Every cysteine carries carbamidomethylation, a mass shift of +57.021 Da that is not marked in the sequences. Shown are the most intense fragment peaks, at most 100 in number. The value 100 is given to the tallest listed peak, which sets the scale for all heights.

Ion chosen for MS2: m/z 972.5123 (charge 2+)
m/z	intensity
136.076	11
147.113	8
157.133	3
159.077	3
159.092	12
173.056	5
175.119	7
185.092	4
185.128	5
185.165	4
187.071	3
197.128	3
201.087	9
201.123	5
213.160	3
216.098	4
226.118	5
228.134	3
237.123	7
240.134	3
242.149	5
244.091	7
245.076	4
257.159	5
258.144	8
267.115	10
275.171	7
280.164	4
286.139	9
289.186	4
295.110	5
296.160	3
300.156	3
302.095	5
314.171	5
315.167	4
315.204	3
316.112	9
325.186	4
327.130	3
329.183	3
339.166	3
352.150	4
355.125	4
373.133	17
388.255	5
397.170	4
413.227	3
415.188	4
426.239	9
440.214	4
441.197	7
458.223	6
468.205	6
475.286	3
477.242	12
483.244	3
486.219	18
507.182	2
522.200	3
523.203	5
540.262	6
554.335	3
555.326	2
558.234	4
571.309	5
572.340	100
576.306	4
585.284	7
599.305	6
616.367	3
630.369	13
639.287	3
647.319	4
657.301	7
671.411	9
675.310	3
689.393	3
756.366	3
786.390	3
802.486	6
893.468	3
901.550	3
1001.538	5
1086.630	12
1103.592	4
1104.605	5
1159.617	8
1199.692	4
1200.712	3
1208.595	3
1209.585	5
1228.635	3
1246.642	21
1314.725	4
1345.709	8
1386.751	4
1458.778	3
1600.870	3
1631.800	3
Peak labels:
147.113 → y1
275.171 → y2
388.255 → y3
475.286 → y4
572.340 → y5
671.411 → y6
1001.538 → y9
1159.617 → y11
1246.642 → y12
1345.709 → y13
286.139 → b3
486.219 → b5
599.305 → b6
257.159 → y2-H2O
554.335 → y5-H2O
571.309 → y11-H2O++
1228.635 → y12-H2O
397.170 → b4-H2O
468.205 → b5-H2O
258.144 → a3
458.223 → a5
216.098 → int(GTG)
296.160 → int(EAL-H2O)
314.171 → int(EAL)
316.112 → int(DEA)
329.183 → int(SLQ)
373.133 → int(GDEA)
159.092 → imm W
Top hit: IGDEALVSGTGSWVPSLQK
Reliability: 99%
Alternatives: none found
PTMs: none
Molecular formula: C86H138N22O29
Bonds covered: 12 of 18
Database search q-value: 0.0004
Measured neutral mass: 1943.010 Da

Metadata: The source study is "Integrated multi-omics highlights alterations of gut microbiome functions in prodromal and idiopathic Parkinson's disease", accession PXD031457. Recorded for this sample: organism: human gut metagenome; material: feces. The protease used was trypsin. Spectrometer: Q Exactive HF.